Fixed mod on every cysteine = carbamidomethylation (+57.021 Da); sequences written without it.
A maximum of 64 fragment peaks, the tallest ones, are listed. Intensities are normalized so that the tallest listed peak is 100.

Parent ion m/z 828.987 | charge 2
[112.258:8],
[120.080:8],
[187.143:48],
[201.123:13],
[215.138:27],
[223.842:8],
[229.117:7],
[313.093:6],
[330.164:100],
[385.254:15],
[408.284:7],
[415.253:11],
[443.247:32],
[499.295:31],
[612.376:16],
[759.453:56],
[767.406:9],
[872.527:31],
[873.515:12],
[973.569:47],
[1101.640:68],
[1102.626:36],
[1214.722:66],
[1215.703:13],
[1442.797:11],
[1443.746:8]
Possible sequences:
  TLDIIQTIFLNPLR (0.99)
Modified residues: none
Molecular formula: C77H129N19O21
Calculated monoisotopic mass: 1655.9610 Da
Intensity explained: 83%
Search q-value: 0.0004
Taxon: Dictyostelium discoideum
Observed mass: 1655.959 Da
Order not shown by the fragments: T1-L2, P12-R14
Ions assigned: 330.164 = b3, 1101.640 = y9, 1214.722 = y10, 759.453 = y6, 187.143 = a2, 973.569 = y8, 443.247 = b4, 872.527 = y7, 499.295 = y4, 215.138 = b2, 612.376 = y5, 385.254 = y3, 201.123 = internal LD-CO, 415.253 = a4, 120.080 = imm. F, 229.117 = internal LD

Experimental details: The study covers Dictyostelium discoideum and Salmonella enterica subsp. enterica serovar Typhimurium str. 14028S. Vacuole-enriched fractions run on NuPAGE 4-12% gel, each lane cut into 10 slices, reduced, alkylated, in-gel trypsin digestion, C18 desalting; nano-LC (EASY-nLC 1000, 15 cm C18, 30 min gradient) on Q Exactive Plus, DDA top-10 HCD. Conditions of this sample: fraction: gel slice 3. The digest was prepared with trypsin. Fragmentation: HCD.